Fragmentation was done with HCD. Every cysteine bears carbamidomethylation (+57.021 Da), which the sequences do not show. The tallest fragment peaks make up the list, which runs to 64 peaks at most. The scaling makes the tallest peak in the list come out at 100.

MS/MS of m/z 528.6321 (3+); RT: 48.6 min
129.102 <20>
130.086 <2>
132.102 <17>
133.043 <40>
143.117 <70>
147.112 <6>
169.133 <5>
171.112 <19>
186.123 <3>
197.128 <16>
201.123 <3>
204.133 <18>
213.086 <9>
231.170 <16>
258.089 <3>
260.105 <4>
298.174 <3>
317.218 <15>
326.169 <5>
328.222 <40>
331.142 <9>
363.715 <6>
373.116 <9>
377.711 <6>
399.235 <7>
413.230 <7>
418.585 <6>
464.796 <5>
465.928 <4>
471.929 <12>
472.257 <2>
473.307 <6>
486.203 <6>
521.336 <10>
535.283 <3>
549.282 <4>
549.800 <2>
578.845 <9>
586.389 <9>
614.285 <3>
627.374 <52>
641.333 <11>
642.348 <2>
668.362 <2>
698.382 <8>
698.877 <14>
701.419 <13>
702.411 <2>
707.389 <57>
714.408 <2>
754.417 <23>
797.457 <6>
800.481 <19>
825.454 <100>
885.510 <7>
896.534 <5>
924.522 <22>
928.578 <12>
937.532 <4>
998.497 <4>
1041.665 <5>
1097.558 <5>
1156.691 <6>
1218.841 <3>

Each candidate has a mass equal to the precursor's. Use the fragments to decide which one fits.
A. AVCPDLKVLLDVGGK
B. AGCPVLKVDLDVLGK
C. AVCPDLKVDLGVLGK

Candidate C. How many b and y ions match? 14 for A, 5 for B and 18 for C.

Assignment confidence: high, 99%
Peak assignments: 143.117 -> a2, 707.389 -> y13++, 627.374 -> y12++, 133.043 -> imm. C(cam), 129.102 -> y1-H2O, 171.112 -> b2, 800.481 -> y8, 204.133 -> y2, 317.218 -> y3, 698.877 -> y13-NH3++, 701.419 -> y7, 471.929 -> y13+++, 928.578 -> y9, 521.336 -> y10++, 578.845 -> y11++, 373.116 -> internal CPD, 586.389 -> y6, 331.142 -> b3, 213.086 -> internal PD, 698.382 -> y13-H2O++, 147.112 -> y1, 486.203 -> internal CPDL, 473.307 -> y5, 1156.691 -> y11, 418.585 -> y12+++, 1041.665 -> y10, 464.796 -> y9++, 326.169 -> internal PDL, 260.105 -> internal VC, 998.497 -> b9, 186.123 -> y2-H2O, 258.089 -> internal CP, 130.086 -> y1-NH3, 668.362 -> internal PDLKVD